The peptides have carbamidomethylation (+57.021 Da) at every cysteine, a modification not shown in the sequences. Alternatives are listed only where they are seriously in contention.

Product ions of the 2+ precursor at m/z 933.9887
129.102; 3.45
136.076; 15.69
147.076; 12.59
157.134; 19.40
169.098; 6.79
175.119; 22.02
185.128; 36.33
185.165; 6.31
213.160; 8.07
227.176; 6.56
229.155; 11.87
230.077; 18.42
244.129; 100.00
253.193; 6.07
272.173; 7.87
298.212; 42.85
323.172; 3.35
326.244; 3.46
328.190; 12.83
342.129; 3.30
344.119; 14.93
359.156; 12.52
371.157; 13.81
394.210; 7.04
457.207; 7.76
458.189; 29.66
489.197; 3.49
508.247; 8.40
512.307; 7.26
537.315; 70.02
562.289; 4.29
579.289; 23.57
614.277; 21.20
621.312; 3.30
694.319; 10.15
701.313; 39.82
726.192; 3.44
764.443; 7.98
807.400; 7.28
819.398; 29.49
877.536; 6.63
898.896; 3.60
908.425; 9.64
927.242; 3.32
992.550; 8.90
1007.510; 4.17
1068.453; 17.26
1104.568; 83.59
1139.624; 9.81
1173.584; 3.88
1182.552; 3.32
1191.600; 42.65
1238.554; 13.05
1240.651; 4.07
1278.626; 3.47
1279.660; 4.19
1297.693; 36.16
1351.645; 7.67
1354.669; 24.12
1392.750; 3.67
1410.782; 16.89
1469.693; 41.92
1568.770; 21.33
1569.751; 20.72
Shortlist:
1) DNNLLGTFDLGGIPPAPR | firm, 99%
Chemical formula: C83H131N23O26
Theoretical neutral mass: 1865.9636 Da
Error: -0.4 ppm
Backbone bonds with an ion: 12 of 17
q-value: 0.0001
Source protein: Cytosolic heat shock protein 70 (GL50803_0088765, A8BCR6)
Location: 460-477
Organism: Giardia intestinalis
Measured neutral mass: 1865.963 Da
Annotation:
* 175.12 = y1
* 230.08 = b2
* 272.17 = y2
* 344.12 = b3
* 457.21 = b4
* 537.32 = y5
* 764.44 = y8
* 877.54 = y9
* 992.55 = y10
* 1139.62 = y11
* 1240.65 = y12
* 1297.69 = y13
* 1392.75 = y14-H2O
* 1410.78 = y14

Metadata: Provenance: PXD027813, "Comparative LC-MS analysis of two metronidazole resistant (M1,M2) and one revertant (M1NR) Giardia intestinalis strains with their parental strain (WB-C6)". The sample analysed here came from Giardia lamblia ATCC 50803. Trophozoites grown to 80% confluence in TYI-S-33, PBS-washed pellets lysed in octyl glucopyranoside/6 M urea, reduced, alkylated, on-filter trypsin digest; label-free 150 min C18 reversed-phase gradient on Q Exactive Plus Orbitrap. Peptides were produced with trypsin as the protease. Spectra were acquired by HCD fragmentation; the instrument was Q Exactive Plus.